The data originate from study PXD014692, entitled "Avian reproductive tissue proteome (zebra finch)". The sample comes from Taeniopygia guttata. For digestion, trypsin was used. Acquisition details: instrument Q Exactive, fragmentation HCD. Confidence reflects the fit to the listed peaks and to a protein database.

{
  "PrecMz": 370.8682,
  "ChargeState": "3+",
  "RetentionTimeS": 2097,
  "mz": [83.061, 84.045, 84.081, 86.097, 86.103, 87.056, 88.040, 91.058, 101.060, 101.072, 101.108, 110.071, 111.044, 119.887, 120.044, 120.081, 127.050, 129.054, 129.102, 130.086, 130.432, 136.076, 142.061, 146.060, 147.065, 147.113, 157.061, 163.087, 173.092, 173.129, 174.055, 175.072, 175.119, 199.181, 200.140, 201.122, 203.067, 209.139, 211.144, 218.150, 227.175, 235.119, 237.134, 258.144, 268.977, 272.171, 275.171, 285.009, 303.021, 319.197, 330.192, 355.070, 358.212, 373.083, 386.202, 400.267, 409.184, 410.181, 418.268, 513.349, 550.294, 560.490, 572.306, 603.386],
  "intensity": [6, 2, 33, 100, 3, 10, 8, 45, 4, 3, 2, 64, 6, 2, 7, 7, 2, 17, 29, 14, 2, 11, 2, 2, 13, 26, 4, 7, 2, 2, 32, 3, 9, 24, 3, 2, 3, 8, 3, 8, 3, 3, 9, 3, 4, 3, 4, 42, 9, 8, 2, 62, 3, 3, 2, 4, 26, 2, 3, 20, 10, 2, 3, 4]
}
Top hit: HVGDLGNVTAK - 0.99
Formula: C47H79N15O16; Error: -0.1 ppm; Explained intensity: 47%; Bonds covered: 6 of 10; Measured neutral mass: 1109.583 Da
Interpreted peaks:
mz,ion
86.097,L/I immonium
110.071,H immonium
84.081,K-NH3 immonium
129.102,y1-H2O
147.113,y1
409.184,b4
130.086,y1-NH3
87.056,N immonium
237.134,b2
88.040,D immonium
319.197,y3
218.150,y2
209.139,a2
418.268,y4
572.306,y6-NH3
200.140,y2-H2O
258.144,y5-NH3²⁺
386.202,NVTA internal
201.122,y2-NH3
101.108,K immonium